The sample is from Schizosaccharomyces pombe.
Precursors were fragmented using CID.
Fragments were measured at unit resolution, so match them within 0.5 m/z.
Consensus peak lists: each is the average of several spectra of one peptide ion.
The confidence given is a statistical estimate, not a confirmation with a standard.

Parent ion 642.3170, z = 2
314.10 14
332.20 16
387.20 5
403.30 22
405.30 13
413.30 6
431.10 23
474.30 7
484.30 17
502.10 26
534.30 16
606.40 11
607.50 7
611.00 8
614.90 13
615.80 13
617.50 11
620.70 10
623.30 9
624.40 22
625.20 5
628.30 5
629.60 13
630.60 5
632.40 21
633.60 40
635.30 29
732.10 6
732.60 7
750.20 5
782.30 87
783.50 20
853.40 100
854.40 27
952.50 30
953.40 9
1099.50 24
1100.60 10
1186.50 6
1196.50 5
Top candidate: PSFVAFTETER
Estimated confidence: confident
Other contenders: none
Mods: none | Theoretical neutral mass: 1282.6194 Da | Protein match: Ribosome-associated molecular chaperone sks2 (sks2, Q10284) | Protein positions: 41-51 | Organism: Schizosaccharomyces pombe | Residues the ladder does not order: T9-R11
Fragment matches:
314.10 14 b3-H2O
332.20 16 b3
387.20 5 y3-H2O
403.30 22 a4
405.30 13 y3
413.30 6 b4-H2O
431.10 23 b4
474.30 7 a5
484.30 17 b5-H2O
502.10 26 unknown
534.30 16 y4
606.40 11 unknown
607.50 7 unknown
611.00 8 unknown
614.90 13 unknown
615.80 13 unknown
617.50 11 unknown
620.70 10 unknown
623.30 9 unknown
624.40 22 unknown
625.20 5 unknown
628.30 5 unknown
629.60 13 unknown
630.60 5 unknown
632.40 21 unknown
633.60 40 parent-H2O²⁺
635.30 29 y5
732.10 6 unknown
732.60 7 unknown
750.20 5 unknown
782.30 87 y6
783.50 20 unknown
853.40 100 y7
854.40 27 y7 iso1
952.50 30 y8
953.40 9 y8 iso1
1099.50 24 y9
1100.60 10 y9 iso1
1186.50 6 y10
1196.50 5 unknown